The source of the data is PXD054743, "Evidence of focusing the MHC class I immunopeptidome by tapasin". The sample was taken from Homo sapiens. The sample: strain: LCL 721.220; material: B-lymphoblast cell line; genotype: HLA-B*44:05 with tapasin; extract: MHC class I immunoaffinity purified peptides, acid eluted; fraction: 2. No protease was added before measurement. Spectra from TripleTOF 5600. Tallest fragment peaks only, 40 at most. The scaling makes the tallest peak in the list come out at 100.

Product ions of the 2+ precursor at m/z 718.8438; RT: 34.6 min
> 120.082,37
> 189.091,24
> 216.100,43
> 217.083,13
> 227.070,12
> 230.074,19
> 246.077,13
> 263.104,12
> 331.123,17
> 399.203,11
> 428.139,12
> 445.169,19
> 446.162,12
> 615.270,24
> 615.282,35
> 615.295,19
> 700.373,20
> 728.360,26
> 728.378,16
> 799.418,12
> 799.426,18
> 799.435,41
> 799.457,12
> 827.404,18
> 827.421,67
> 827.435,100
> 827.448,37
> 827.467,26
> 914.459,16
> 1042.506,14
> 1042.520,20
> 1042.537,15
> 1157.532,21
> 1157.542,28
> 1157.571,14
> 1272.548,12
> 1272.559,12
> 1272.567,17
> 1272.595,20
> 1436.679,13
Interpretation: SENQRLVSQDNF
Confidence: 99%
Theoretical neutral mass: 1435.6692 Da
Error: +2.7 ppm
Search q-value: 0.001
Order taken from the database: S1-E2, Q4-R5, N11-F12
Marked peaks: 120.082 [imm(F)] | 217.083 [b2] | 263.104 [y2-NH3] | 331.123 [b3] | 615.282 [b5] | 700.373 [a6] | 728.360 [b6] | 799.435 [a7] | 827.435 [b7] | 914.459 [b8] | 1042.520 [b9] | 1157.542 [b10]